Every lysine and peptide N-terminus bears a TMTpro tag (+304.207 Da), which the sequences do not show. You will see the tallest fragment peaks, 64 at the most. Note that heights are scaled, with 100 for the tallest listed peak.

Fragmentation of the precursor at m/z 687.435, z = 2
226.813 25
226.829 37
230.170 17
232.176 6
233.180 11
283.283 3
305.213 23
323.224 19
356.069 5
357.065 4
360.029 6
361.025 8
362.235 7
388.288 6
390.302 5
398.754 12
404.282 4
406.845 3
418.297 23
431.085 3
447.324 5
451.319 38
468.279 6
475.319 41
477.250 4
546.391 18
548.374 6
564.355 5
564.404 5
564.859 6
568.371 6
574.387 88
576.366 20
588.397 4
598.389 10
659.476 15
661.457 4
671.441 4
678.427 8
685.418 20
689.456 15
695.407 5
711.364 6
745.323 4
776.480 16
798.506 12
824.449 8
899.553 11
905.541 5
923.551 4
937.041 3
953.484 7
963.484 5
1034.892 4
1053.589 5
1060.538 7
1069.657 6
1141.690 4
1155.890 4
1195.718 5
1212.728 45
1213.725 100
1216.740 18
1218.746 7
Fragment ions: 451.319 [y(1)], 598.389 [y(2)], 685.418 [y(3)], 798.506 [y(4)], 899.553 [y(5)], 362.235 [b(1)], 475.319 [b(2)], 576.366 [b(3)], 689.456 [b(4)], 776.480 [b(5)], 923.551 [b(6)], 671.441 [b(4)-H2O], 905.541 [b(6)-H2O], 447.324 [a(2)], 548.374 [a(3)], 661.457 [a(4)], 678.427 [prec-H2O^2], 305.213 [whole tag]
Call: GLTLSFK
Conf.: 0.99
Modifications: only the fixed ones
Monoisotopic mass: 1372.8575 Da
Matched intensity: 29%
Bond coverage: 6 of 6
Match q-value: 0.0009
From protein: Lipoprotein (Bd3489, Q6MHQ1)
Protein positions: 189-195
Protein's organism: Bdellovibrio bacteriovorus
Observed mass: 1372.855 Da
Order not fixed by the main ion series: none

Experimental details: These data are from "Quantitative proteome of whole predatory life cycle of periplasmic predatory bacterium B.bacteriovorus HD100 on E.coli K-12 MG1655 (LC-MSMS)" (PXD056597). Organism: Bdellovibrio bacteriovorus HD100. Conditions of this sample: strain: HD100 and K-12 MG1655; material: cell pellet; genotype: wild type; medium: Ca/HEPES buffer. Peptides were produced with trypsin as the protease. Spectrometer: Orbitrap Fusion Lumos.